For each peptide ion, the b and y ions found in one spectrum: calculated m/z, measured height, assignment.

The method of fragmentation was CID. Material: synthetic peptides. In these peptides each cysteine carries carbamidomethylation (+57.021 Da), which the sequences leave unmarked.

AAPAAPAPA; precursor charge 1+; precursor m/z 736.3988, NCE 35
240.134;2 b3
258.145;1 y3
311.171;4 b4
355.198;57 y4
382.208;21 b5
426.235;7 y5
479.261;10 b6
497.272;2 y6
550.298;76 b7
594.325;100 y7
647.351;11 b8
665.362;3 y8

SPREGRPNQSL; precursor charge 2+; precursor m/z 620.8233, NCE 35
185.092;1 b2
219.134;7 y2
264.132;1 b5^2+
341.193;13 b3
342.183;6 b6^2+
347.193;6 y3
390.709;3 b7^2+
447.731;27 b8^2+
461.235;1 y4
470.236;50 b4
511.760;32 b9^2+
527.257;10 b5
528.781;67 y9^2+
555.276;72 b10^2+
558.288;56 y5
577.307;19 y10^2+
683.358;42 b6
714.389;4 y6
771.411;100 y7
780.411;1 b7
894.454;3 b8
900.453;67 y8
1022.513;4 b9
1109.545;1 b10

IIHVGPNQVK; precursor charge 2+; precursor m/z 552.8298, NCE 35
227.175;1 b2
246.181;1 y2
293.171;1 y5^2+
309.192;1 b6^2+
364.234;25 b3
366.214;1 b7^2+
371.216;1 y7^2+
374.240;1 y3
439.746;100 y8^2+
463.303;22 b4
479.777;1 b9^2+
488.283;1 y4
496.288;6 y9^2+
520.324;7 b5
585.336;11 y5
617.377;1 b6
642.357;53 y6
731.420;1 b7
741.425;29 y7
859.478;2 b8
878.484;12 y8
958.547;5 b9
991.568;1 y9

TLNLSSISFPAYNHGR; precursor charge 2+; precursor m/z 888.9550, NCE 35
329.182;3 b3
369.199;3 y3
442.266;3 b4
481.236;1 y8^2+
483.242;8 y4
524.752;1 y9^2+
529.298;3 b5
581.294;4 y10^2+
616.330;2 b6
624.810;4 y11^2+
646.306;6 y5
668.326;3 y12^2+
717.343;3 y6
724.868;6 y13^2+
729.414;3 b7
773.388;4 b14^2+
781.889;17 y14^2+
801.899;5 b15^2+
814.395;100 y7
816.446;5 b8
838.431;1 y15^2+
961.464;35 y8
963.515;4 b9
1048.496;71 y9
1060.567;1 b10
1131.604;1 b11
1161.580;17 y10
1248.612;21 y11
1294.668;1 b12
1335.644;21 y12
1408.711;1 b13
1448.728;2 y13
1545.770;4 b14
1562.771;1 y14
1602.791;1 b15

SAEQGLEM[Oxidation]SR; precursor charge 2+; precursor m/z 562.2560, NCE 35
159.076;1 b2
175.119;3 y1
262.151;16 y2
288.119;15 b3
326.160;1 y5^2+
354.671;1 y6^2+
409.186;37 y3
416.178;19 b4
418.700;22 y7^2+
473.199;10 b5
483.221;48 y8^2+
518.740;5 y9^2+
538.229;79 y4
586.283;19 b6
651.313;23 y5
708.334;100 y6
715.326;11 b7
836.393;37 y7
862.361;11 b8
949.393;6 b9
965.436;9 y8
1036.473;1 y9

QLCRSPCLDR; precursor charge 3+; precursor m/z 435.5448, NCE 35
175.119;16 y1
202.119;2 y3^2+
242.150;6 b2
279.644;1 b4^2+
282.134;1 y4^2+
290.146;13 y2
323.160;1 b5^2+
330.660;51 y5^2+
371.687;27 b6^2+
374.176;10 y6^2+
403.230;47 y3
451.702;1 b7^2+
452.227;77 y7^2+
508.244;2 b8^2+
532.242;100 y8^2+
563.261;27 y4
565.758;7 b9^2+
588.784;6 y9^2+
645.314;3 b5
660.313;29 y5
742.366;1 b6
747.345;4 y6

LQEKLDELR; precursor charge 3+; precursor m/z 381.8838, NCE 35
144.605;1 y2^2+
175.119;1 y1
209.126;1 y3^2+
242.150;20 b2
250.147;1 b4^2+
266.640;1 y4^2+
288.203;6 y2
306.689;2 b5^2+
323.182;2 y5^2+
364.203;8 b6^2+
371.193;8 b3
387.229;2 y6^2+
417.246;8 y3
428.724;2 b7^2+
451.751;100 y7^2+
485.266;1 b8^2+
499.287;2 b4
515.780;50 y8^2+
532.273;12 y4
645.357;5 y5
727.398;1 b6
773.452;1 y6
902.494;1 y7

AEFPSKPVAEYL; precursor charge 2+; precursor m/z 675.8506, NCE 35
201.087;4 b2
295.165;33 y2
348.155;16 b3
410.234;1 y7^2+
424.208;4 y3
445.208;3 b4
453.750;1 y8^2+
464.250;2 b9^2+
495.245;5 y4
502.277;12 y9^2+
528.772;7 b10^2+
532.240;3 b5
575.811;100 y10^2+
594.313;3 y5
610.303;73 b11^2+
640.332;6 y11^2+
660.335;3 b6
691.366;9 y6
757.388;1 b7
819.461;3 y7
856.456;12 b8
906.493;3 y8
927.493;13 b9
1003.546;51 y9
1056.536;61 b10
1150.614;5 y10
1219.599;3 b11
1279.657;1 y11

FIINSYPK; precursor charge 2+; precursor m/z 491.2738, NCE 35
147.113;1 y1
244.166;5 y2
261.160;30 b2
361.198;2 y6^2+
374.244;4 b3
407.229;3 y3
417.740;1 y7^2+
575.319;1 b5
608.304;16 y5
721.388;100 y6
738.382;3 b6
834.472;2 y7
835.435;1 b7

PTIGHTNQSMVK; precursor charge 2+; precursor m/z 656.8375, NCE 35
199.108;2 b2
246.181;15 y2
304.164;1 b6^2+
312.192;5 b3
361.185;4 b7^2+
369.213;13 b4
377.222;11 y3
404.205;3 y7^2+
425.214;7 b8^2+
464.254;37 y4
468.730;24 b9^2+
472.735;23 y8^2+
501.245;45 y9^2+
506.272;36 b5
534.251;27 b10^2+
557.787;100 y10^2+
583.785;17 b11^2+
592.312;32 y5
607.320;18 b6
608.311;51 y11^2+
706.355;30 y6
721.363;7 b7
807.403;73 y7
849.421;16 b8
936.453;13 b9
944.462;60 y8
1001.483;92 y9
1067.494;43 b10
1114.567;20 y10
1166.562;55 b11
1215.615;7 y11

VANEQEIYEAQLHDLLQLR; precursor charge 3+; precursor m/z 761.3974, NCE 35
265.176;1 y4^2+
285.156;2 b3
288.203;1 y2
379.232;1 y6^2+
414.198;6 b4
416.262;2 y3
447.761;2 y7^2+
504.303;2 y8^2+
529.346;3 y4
542.257;5 b5
568.333;2 y9^2+
603.851;11 y10^2+
642.430;5 y5
668.373;8 y11^2+
671.299;4 b6
749.904;20 y12^2+
757.457;1 y6
784.384;3 b7
806.446;27 y13^2+
870.968;75 y14^2+
877.423;1 b15^2+
894.516;6 y7
933.965;1 b16^2+
934.997;78 y15^2+
947.447;2 b8
997.995;1 b17^2+
999.518;40 y16^2+
1007.600;2 y8
1054.537;1 b18^2+
1056.540;100 y17^2+
1076.490;2 b9
1092.058;21 y18^2+
1135.658;1 y9
1147.527;1 b10
1206.695;1 y10
1275.585;1 b11
1335.738;1 y11
1388.669;1 b12
1498.801;1 y12
1525.728;1 b13
1611.885;1 y13
1740.928;1 y14

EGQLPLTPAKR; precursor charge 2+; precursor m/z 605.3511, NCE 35
175.119;1 y1
187.071;1 b2
286.679;1 y5^2+
303.214;1 y2
315.130;19 b3
343.221;1 y6^2+
374.251;1 y3
391.748;8 y7^2+
428.214;7 b4
448.290;7 y8^2+
471.304;13 y4
512.319;2 y9^2+
518.295;1 b10^2+
525.267;1 b5
540.830;14 y10^2+
572.352;7 y5
638.351;1 b6
685.436;3 y6
739.398;3 b7
782.488;100 y7
836.451;1 b8
895.572;8 y8
907.488;1 b9
1023.631;1 y9
1035.583;1 b10
1080.652;1 y10

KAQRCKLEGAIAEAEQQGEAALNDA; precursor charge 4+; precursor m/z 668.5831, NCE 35
200.139;1 b2
205.082;4 y2
215.448;1 b5^3+
258.146;1 b6^3+
319.125;9 y3
328.198;1 b3
386.716;1 b6^2+
419.236;1 b11^3+
432.209;9 y4
442.915;2 b12^3+
443.258;2 b7^2+
484.299;1 b4
485.929;12 b13^3+
503.246;8 y5
507.779;1 b8^2+
509.608;13 b14^3+
536.290;1 b9^2+
552.623;16 b15^3+
571.809;1 b10^2+
574.283;8 y6
628.351;7 b11^2+
644.330;1 b5
700.016;27 b19^3+
703.326;3 y7
728.390;8 b13^2+
747.374;1 b21^3+
760.347;20 y8
763.909;12 b14^2+
772.425;1 b6
782.045;1 y22^3+
785.069;2 b22^3+
828.430;23 b15^2+
848.410;1 y24^3+
861.426;100 b24^3+
885.509;1 b7
888.406;8 y9
892.460;11 b16^2+
956.489;2 b17^2+
985.000;1 b18^2+
1014.498;1 y20^2+
1014.551;1 b8
1016.464;4 y10
1049.521;1 b19^2+
1071.573;1 b9
1085.039;1 b20^2+
1094.513;1 y21^2+
1120.558;3 b21^2+
1145.507;1 y11
1172.563;1 y22^2+
1216.544;1 y12